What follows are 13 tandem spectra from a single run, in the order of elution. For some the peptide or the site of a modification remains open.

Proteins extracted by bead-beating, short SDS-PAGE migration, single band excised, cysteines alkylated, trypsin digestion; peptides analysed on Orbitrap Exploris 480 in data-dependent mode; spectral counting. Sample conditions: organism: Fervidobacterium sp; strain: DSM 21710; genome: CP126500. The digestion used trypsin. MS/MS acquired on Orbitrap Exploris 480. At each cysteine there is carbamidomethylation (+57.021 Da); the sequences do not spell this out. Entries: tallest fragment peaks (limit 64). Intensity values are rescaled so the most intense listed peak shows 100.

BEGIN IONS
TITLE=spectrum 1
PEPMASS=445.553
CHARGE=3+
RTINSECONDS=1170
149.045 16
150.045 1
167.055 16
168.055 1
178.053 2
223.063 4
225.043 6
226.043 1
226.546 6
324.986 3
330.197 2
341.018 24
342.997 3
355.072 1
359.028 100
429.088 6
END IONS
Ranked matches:
- IEDTDLERSEK (about even)
Peak assignments: none made

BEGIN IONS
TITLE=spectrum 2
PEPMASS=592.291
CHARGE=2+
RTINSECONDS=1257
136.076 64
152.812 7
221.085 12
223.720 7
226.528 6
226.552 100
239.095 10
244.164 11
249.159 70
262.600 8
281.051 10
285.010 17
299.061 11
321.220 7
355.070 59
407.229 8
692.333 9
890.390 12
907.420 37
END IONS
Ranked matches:
- YISQGNNYPK (highly likely)
Elemental formula: C53H78N14O17 | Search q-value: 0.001 | Protein match: Peptidase S41 (ENT72_06135, A0A172T4F4)
Peak assignments:
mz,ion
249.16,a2
136.08,immonium Y
907.42,y8
890.39,y8-NH3
244.16,y2
692.33,y6
407.23,y3

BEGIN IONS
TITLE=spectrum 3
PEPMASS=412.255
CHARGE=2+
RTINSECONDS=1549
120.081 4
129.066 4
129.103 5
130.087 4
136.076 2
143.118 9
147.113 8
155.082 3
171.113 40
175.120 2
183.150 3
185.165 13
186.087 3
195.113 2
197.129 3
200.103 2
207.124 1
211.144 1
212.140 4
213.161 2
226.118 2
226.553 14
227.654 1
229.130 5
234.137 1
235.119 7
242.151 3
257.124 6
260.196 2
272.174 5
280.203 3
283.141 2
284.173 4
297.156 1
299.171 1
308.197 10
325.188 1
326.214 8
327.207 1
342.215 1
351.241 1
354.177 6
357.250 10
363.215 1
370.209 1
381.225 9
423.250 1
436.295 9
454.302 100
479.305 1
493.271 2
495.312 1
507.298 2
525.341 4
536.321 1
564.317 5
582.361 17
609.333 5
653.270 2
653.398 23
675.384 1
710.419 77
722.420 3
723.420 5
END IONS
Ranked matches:
- IGAGAPPIK (almost certain)
Elemental formula: C38H66N10O10 | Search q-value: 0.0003
Peak assignments:
mz,ion
454.30,y4
710.42,y8
171.11,b2
653.40,y7
582.36,y6
357.25,y3
308.20,int PPI
436.30,y4-H2O
143.12,a2
147.11,y1
257.12,int GAGA
129.10,y1-H2O
564.32,b7
525.34,y5
130.09,y1-NH3
129.07,int GA
186.09,int GAG
183.15,int PI-CO
242.15,b3
195.11,int PP
226.12,int GAP
260.20,y2
200.10,int AGA
297.16,int AGAP
299.17,b4
536.32,a7
342.22,a5
211.14,int PI
227.65,y4 2+
370.21,b5

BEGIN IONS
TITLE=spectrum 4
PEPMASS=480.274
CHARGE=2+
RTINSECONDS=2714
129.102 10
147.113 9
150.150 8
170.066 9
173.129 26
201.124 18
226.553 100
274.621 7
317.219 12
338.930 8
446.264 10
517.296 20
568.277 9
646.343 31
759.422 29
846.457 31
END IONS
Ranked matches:
- LSIEAEGLK (almost certain)
Elemental formula: C42H74N10O15 | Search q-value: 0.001 | Protein match: Phosphoesterase (ENT78_00230, A0A7V4KBF3)
Peak assignments:
mz,ion
646.34,y6
846.46,y8
759.42,y7
173.13,a2
517.30,y5
201.12,b2
317.22,y3
129.10,y1-H2O
446.26,y4
147.11,y1

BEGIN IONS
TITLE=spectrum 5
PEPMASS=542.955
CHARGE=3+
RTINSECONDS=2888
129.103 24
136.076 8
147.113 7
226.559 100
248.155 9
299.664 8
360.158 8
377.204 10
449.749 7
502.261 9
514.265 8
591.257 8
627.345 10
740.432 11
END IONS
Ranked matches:
- [Gln->pyro-Glu]-QYKVEAGQLLHTEK (highly likely)
Elemental formula: C73H115N19O23 | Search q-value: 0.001 | Protein match: Large ribosomal subunit protein bL21 (rplU, A0A172T1J8)
Peak assignments:
mz,ion
129.10,y1-H2O
740.43,y6
627.35,y5
377.20,y3
502.26,b4
136.08,immonium Y
514.27,y4
147.11,y1

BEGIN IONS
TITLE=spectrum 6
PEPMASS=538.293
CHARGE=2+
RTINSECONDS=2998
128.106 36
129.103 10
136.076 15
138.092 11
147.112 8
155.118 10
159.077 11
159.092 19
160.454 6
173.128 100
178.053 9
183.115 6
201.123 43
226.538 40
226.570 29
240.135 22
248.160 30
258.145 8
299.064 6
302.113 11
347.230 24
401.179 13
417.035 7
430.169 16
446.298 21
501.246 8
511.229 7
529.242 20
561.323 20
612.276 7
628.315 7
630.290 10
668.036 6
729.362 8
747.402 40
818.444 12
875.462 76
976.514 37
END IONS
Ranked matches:
- VTGAWDVVTK (almost certain)
Elemental formula: C49H78N12O15 | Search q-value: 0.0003
Peak assignments:
mz,ion
173.13,a2
875.46,y8
201.12,b2
747.40,y6
976.51,y9
248.16,y2
347.23,y3
240.14,b3-H2O
446.30,y4
561.32,y5
159.09,immonium W
430.17,int GAWD
401.18,int WDV
818.44,y7
159.08,int TG
302.11,int WD
630.29,b6
129.10,y1-H2O
258.15,b3
147.11,y1
729.36,b7
612.28,b6-H2O
183.12,b2-H2O

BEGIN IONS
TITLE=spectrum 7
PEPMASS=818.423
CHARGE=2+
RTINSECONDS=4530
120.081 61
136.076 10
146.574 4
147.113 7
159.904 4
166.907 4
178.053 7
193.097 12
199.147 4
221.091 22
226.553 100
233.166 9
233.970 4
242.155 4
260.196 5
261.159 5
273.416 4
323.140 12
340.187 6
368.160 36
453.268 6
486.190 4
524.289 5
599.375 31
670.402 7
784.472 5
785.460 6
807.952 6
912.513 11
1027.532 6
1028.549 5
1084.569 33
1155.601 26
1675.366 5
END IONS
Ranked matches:
- GYFLAGDGANAPELLK (almost certain)
Elemental formula: C75H114N18O23 | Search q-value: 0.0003 | Protein match: ABC transporter substrate-binding protein (ENT78_05190, A0A7V4KD42)
Peak assignments:
mz,ion
120.08,immonium F
368.16,b3
1084.57,y11
599.38,y5
1155.60,y12
221.09,b2
193.10,a2
912.51,y9
136.08,immonium Y
233.17,int FL-CO
147.11,y1
670.40,y6
453.27,int PELL
340.19,int PEL
1027.53,y10
261.16,int FL
260.20,y2

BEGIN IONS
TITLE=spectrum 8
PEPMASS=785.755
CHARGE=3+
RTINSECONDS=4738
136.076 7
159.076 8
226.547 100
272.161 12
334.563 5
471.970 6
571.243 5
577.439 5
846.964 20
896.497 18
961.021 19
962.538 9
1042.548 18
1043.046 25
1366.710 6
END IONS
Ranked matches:
- SALYEVAVRPQIGSYVYGLGGR (about even)
- SALYEVAVRPQLGSYVYGLGGR (less likely)
Peak assignments (top candidate):
mz,ion
1043.05,y19 2+ isotope
846.96,y16 2+
961.02,y18 2+
896.50,y17 2+
1042.55,y19 2+
272.16,b3
159.08,b2
136.08,immonium Y
1366.71,y13

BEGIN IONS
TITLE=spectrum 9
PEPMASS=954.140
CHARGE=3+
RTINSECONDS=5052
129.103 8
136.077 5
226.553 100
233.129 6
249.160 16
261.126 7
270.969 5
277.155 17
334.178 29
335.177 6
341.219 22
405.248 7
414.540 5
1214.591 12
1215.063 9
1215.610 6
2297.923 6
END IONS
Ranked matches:
- IYGVPYAFDGPALMYNKDYVQNPPK (about even)
Peak assignments:
mz,ion
334.18,b3
341.22,y3
277.16,b2
249.16,a2
1214.59,y21 2+
129.10,y1-H2O
136.08,immonium Y

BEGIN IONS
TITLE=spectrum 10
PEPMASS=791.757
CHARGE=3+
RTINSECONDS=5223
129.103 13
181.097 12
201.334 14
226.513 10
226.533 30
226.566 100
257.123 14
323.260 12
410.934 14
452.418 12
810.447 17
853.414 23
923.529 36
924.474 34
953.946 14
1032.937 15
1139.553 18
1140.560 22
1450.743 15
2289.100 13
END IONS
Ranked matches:
- LLAGAQAGQLPTISQAYANWTAK (about even)
Peak assignments:
mz,ion
923.53,b10
924.47,y8
853.41,y7
1140.56,y10 isotope
1139.55,y10
810.45,b9
1450.74,y13
257.12,int GAQ
129.10,y1-H2O

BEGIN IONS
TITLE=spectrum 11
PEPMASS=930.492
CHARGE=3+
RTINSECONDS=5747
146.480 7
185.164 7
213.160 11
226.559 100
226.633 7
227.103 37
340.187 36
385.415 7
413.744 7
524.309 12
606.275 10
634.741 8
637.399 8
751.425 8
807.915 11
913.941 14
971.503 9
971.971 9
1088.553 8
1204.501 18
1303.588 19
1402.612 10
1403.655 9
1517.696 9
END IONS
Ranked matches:
- VLPEILALNPDVLVVTGDHSTPCAMK (about even)
Peak assignments:
mz,ion
340.19,int LPE
1303.59,y12
1204.50,y11
913.94,y17 2+
524.31,int PEILA
807.92,y15 2+
213.16,b2
606.28,y5
185.16,a2

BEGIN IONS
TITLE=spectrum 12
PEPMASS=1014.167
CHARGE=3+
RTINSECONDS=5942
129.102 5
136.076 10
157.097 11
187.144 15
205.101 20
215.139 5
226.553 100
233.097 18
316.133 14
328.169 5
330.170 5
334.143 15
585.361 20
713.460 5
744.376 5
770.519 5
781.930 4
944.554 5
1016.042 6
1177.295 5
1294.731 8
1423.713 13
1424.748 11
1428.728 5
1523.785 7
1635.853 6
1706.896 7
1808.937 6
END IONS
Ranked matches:
- TMTIYYDTLMTAIVCSNYWKPIVEK (highly likely)
Elemental formula: C139H214N30O40S3 | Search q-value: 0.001
Peak assignments:
mz,ion
585.36,y5
205.10,a2
233.10,b2
334.14,b3
316.13,b3-H2O
1423.71,y11
136.08,immonium Y
1706.90,y14
1635.85,y13
129.10,y1-H2O
713.46,y6

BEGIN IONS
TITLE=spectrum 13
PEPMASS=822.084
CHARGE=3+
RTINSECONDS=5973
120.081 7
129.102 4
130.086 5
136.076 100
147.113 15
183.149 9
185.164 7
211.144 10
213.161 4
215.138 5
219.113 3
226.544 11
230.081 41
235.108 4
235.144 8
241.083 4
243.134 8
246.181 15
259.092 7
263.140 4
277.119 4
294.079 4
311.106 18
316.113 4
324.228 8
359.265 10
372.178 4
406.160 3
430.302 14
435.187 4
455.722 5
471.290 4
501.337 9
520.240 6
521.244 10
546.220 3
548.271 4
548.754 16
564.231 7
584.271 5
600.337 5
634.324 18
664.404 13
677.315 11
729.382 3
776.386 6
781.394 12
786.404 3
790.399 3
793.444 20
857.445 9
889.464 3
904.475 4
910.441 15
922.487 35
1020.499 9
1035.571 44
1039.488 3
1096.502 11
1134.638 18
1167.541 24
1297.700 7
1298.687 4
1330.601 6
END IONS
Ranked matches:
- YM[Oxidation]PIIFEEGAYVLEEYAAIVK (almost certain)
Elemental formula: C117H174N22O34S | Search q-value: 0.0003
Peak assignments:
mz,ion
136.08,immonium Y
1035.57,y9
922.49,y8
1167.54,b10
793.44,y7
311.11,b2
1134.64,y10
634.32,b5
246.18,y2
147.11,y1
910.44,b7
430.30,y4
664.40,y6
781.39,b6
1096.50,b9
359.27,y3
521.24,b4
211.14,int PI
501.34,y5
183.15,int PI-CO
243.13,int LE
235.14,int YV-CO
324.23,int PII
259.09,int EE
1297.70,y11
185.16,int VL-CO
120.08,immonium F
1330.60,b11
215.14,int LE-CO
130.09,y1-NH3
600.34,int PIIFE
129.10,y1-H2O
372.18,int LEE
277.12,int FE
435.19,int EYAA
263.14,int YV
213.16,int VL
316.11,int EEG
241.08,int EE-H2O
904.48,y8-H2O
235.11,int AY
729.38,int PIIFEE
1039.49,b8
406.16,int FEE